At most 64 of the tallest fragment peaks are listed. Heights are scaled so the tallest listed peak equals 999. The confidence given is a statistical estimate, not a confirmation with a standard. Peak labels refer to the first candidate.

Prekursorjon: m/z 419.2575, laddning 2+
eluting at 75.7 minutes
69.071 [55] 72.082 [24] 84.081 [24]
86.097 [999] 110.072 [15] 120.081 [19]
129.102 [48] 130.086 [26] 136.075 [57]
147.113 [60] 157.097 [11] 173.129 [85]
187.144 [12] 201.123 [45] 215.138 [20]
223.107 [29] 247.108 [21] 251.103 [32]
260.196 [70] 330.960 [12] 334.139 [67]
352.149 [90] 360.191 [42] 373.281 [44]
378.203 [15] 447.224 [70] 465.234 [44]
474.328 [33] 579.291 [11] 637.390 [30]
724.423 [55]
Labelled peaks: imm(K-NH3) (84.08); imm(L/I) (86.10); y(1)-H2O (129.10); y(1)-NH3 (130.09); imm(Y) (136.08); y(1) (147.11); a(2) (173.13); internal TL-CO (187.14); b(2) (201.12); internal TL (215.14); internal SY-CO (223.11); internal SY (251.10); y(2) (260.20); internal SYT-H2O (334.14); internal SYT (352.15); internal YTL-H2O (360.19); y(3) (373.28); internal YTL (378.20); b(4)-H2O (447.22); b(4) (465.23); y(4) (474.33); y(5) (637.39); y(6) (724.42)
Best match: ISYTLIK [confident, 99%]
Elemental formula: C40H68N8O11 | Monoisotopic mass: 836.5008 Da | Precursor error: -0.4 ppm | Matched intensity: 92% | Precursor neutral mass: 836.500 Da

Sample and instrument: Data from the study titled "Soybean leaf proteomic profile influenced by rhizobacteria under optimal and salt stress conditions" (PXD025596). Taxonomy: Glycine max. Conditions of this sample: material: leaf; setting: growth chamber, vermiculite; time: 28 days after planting. Peptides were produced with trypsin as the protease. Acquisition was done on Q Exactive HF.